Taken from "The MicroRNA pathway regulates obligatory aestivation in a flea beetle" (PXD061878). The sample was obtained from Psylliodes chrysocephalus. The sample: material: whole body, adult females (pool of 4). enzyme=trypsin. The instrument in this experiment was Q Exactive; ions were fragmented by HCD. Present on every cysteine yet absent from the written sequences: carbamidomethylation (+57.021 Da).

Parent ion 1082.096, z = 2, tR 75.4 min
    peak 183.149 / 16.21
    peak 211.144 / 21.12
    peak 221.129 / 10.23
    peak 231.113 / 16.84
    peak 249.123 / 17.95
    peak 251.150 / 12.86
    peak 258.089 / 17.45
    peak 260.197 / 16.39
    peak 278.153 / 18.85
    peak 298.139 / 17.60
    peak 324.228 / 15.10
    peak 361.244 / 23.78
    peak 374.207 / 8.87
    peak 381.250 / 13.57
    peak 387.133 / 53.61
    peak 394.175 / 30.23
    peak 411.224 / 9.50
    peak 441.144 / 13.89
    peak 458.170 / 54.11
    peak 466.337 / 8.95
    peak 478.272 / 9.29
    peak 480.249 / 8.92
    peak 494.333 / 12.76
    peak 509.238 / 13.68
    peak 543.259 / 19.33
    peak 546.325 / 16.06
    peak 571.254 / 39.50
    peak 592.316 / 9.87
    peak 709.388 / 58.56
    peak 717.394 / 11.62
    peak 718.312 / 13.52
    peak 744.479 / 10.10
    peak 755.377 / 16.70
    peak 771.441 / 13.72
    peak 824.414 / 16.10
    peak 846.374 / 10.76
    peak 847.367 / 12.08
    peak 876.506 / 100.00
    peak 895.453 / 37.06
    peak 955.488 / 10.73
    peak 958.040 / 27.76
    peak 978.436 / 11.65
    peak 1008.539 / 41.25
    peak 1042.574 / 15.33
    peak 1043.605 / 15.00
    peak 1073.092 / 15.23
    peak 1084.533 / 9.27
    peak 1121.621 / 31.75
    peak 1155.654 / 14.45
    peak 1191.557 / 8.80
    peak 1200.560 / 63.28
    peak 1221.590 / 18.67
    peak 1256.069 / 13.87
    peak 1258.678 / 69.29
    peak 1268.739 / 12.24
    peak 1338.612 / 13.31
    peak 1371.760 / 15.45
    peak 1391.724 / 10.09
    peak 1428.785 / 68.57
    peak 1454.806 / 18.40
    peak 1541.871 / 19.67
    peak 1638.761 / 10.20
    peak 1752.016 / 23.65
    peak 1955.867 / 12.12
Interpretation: no reliable match